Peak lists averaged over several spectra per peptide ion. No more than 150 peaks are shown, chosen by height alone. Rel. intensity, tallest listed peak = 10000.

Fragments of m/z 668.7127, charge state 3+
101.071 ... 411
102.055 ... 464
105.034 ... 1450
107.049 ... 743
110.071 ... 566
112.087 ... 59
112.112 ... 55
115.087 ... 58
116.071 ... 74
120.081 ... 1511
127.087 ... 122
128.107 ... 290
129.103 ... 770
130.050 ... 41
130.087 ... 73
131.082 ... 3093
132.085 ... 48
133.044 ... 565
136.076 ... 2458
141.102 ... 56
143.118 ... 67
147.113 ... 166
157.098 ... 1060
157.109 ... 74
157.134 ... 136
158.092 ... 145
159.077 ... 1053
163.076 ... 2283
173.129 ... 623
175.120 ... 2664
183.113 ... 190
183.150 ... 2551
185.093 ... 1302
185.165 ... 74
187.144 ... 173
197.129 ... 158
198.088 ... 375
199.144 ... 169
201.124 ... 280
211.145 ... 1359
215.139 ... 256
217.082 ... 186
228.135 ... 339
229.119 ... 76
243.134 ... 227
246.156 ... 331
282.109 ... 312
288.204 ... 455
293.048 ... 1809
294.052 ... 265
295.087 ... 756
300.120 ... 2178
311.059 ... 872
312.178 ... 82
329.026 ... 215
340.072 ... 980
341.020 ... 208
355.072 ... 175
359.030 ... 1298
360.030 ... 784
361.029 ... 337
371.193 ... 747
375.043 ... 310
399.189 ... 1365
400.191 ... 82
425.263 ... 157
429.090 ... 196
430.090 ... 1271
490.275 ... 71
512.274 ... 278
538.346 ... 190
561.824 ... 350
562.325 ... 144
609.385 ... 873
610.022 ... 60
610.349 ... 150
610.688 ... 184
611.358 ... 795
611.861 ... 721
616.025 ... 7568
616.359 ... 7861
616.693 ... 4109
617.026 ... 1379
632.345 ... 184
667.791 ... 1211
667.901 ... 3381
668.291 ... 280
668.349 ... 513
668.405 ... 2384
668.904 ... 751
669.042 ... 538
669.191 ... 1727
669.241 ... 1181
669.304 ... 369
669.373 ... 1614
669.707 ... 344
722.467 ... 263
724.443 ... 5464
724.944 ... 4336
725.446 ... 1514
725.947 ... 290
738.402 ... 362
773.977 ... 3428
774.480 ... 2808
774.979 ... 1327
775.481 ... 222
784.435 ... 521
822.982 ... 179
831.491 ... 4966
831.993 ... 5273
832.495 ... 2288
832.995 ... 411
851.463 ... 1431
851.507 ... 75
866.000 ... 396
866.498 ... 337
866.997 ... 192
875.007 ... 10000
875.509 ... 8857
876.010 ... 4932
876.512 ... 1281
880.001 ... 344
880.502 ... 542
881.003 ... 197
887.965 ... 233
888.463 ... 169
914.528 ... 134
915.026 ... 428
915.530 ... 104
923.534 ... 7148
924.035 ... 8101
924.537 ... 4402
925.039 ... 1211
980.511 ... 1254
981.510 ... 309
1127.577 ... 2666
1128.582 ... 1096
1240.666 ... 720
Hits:
1) SAPSDVILVRDEIALLHR | 99%
Theoretical neutral mass: 2003.1164 Da | Matched intensity: 69% | Bonds covered: 14 of 17 | Residues the ladder does not order: S1-A2, R10-D11
Assignments:
- 175.120: y1
- 312.178: y2
- 425.263: y3
- 538.346: y4
- 609.385: y5
- 722.467: y6
- 851.507: y7
- 561.824: y9++
- 611.358: y10++
- 724.443: y12++
- 773.977: y13++
- 831.491: y14++
- 875.007: y15++
- 923.534: y16++
- 616.025: y16+++
- 159.077: b2
- 157.109: y1-H2O
- 158.092: y1-NH3
- 822.982: y14-NH3++
- 866.000: y15-H2O++
- 914.528: y16-H2O++
- 915.026: y16-NH3++
- 131.082: a2
- 228.135: a3
- 157.098: internal-PS-CO
- 185.093: internal-PS
- 215.139: internal-EI-CO
- 243.134: internal-EI
- 282.109: internal-PSD-H2O
- 300.120: internal-PSD
- 399.189: internal-PSDV
- 512.274: internal-PSDVI
- 102.055: E immonium
- 110.071: H immonium
- 112.087: R-NH3 immonium
- 132.085: a2 M+1
- 400.191: internal-PSDV M+1
- 562.325: y9++ M+1
- 611.861: y10++ M+1
- 616.359: y16+++ M+1
- 616.693: y16+++ M+2
- 617.026: y16+++ M+3
- 724.944: y12++ M+1
- 725.446: y12++ M+2
- 725.947: y12++ M+3
- 774.480: y13++ M+1
- 774.979: y13++ M+2
- 775.481: y13++ M+3
- 831.993: y14++ M+1
- 832.495: y14++ M+2
- 832.995: y14++ M+3
- 866.498: y15-H2O++ M+1
- 866.997: y15-H2O++ M+2
- 875.509: y15++ M+1
- 876.010: y15++ M+2
- 876.512: y15++ M+3
- 915.530: y16-NH3++ M+1
- 924.035: y16++ M+1
- 924.537: y16++ M+2
- 925.039: y16++ M+3

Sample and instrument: Derived from Homo sapiens. Fragmented using HCD.